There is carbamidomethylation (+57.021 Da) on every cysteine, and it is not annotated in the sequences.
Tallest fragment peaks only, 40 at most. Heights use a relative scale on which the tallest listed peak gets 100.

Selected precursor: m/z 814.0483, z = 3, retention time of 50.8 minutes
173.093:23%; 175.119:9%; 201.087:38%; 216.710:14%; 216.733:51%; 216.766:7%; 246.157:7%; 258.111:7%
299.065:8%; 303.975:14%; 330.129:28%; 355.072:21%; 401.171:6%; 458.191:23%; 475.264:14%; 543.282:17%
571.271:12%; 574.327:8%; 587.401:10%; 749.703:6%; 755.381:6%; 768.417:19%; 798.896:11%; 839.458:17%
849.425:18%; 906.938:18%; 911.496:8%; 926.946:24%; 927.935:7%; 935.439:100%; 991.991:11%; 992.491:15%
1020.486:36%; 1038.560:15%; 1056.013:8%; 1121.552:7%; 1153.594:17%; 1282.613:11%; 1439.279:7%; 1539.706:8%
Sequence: AEEAGIGDTSNLEDQAAGHVTQAR
Confidence in the match: very strong, 99%
Not ruled out: none in contention
Chemical formula: C98H158N32O41
Calculated monoisotopic mass: 2439.1262 Da
Share of listed intensity explained: 75%
Bonds covered: 18 of 23
Precursor neutral mass: 2439.123 Da
Order not fixed by the main ion series: A1-E2, N11-L12, Q15-A16, G18-H19, T21-Q22
Labelled peaks:
a2 173.093
y1 175.119
b2 201.087
y2 246.157
internal EAG 258.111
b3 330.129
b4 401.171
b5 458.191
y4 475.264
a6 543.282
b6 571.271
y5 574.327
y14++ 755.381
y7 768.417
y15++ 798.896
y8 839.458
y16++ 849.425
y17++ 906.938
y18-NH3++ 926.946
y18++ 935.439
y19++ 991.991
y19++ 13C 992.491
y20++ 1020.486
y10 1038.560
y21++ 1056.013
y11 1153.594
y12 1282.613

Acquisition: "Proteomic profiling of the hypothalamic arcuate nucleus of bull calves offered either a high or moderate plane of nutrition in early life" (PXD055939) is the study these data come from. Species of origin: Bos taurus. Experimental condition: material: hypothalamic arcuate nucleus. Cleavage enzyme: trypsin. The fragmentation method was HCD, and the measurements were made on Q Exactive HF.